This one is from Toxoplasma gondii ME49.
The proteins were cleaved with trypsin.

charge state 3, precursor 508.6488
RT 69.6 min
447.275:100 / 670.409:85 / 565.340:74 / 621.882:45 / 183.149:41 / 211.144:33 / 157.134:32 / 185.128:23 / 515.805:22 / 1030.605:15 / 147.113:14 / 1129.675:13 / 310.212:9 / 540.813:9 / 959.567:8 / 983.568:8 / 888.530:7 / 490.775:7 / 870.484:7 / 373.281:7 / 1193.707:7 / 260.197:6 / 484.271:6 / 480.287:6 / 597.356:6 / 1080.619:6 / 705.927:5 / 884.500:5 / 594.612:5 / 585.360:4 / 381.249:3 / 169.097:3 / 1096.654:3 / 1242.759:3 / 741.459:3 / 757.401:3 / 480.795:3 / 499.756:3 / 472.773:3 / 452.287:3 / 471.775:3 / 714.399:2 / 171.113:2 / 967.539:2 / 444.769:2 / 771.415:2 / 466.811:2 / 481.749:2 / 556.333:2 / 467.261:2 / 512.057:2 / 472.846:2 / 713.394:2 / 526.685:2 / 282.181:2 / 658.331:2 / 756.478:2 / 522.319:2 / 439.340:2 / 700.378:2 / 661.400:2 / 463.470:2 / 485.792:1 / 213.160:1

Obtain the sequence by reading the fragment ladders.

A precursor at m/z 508.6488 with charge 3+ means a neutral mass of 1522.925 Da.

y-ion series, C-terminus onward, starting at 19.018 (water plus a proton):
y1 147.113: +128.095 = K
y2 260.197: +113.084 = L/I
y3 373.281: +113.084 = L/I
y5 585.360: +212.079 = a gap that could be D + P
y6 741.459: +156.099 = R
y7 888.530: +147.071 = F
y8 959.567: +71.037 = A
y9 1030.605: +71.038 = A
y10 1129.675: +99.070 = V
y11 1242.759: +113.084 = L/I
Remaining mass between the last y ion and MH+: 281.17 = unidentified residues

For the b series, read from the N-terminus and start from a proton (1.007):
b2 185.128: +184.121 = a gap that could be A + L/I
b3 282.181: +97.053 = P

Partial sequence: [gap 184.121]PLVAAFR[gap 212.079]LLK. L is written for L/I.

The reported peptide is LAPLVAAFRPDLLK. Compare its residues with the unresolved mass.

Gap 184.121 -> LA (184.121)
Gap 212.079 -> PD (212.080)
Total: 1522.924 Da calculated, 1522.925 Da from the precursor.

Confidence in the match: confident, 99%
Matched peaks: [(147.113, "y1"), (260.197, "y2"), (373.281, "y3"), (585.360, "y5"), (741.459, "y6"), (888.530, "y7"), (444.769, "y7²⁺"), (959.567, "y8"), (480.287, "y8²⁺"), (1030.605, "y9"), (515.805, "y9²⁺"), (1129.675, "y10"), (565.340, "y10²⁺"), (1242.759, "y11"), (621.882, "y11²⁺"), (670.409, "y12²⁺"), (447.275, "y12³⁺"), (705.927, "y13²⁺"), (185.128, "b2"), (282.181, "b3"), (471.775, "y8-NH3²⁺"), (556.333, "y10-H2O²⁺"), (661.400, "y12-H2O²⁺"), (157.134, "a2"), (169.097, "internal-AP"), (171.113, "internal-VA"), (183.149, "internal-PL-CO"), (211.144, "internal-PL"), (213.160, "internal-LV"), (310.212, "internal-PLV"), (381.249, "internal-APLV"), (452.287, "internal-PLVAA")]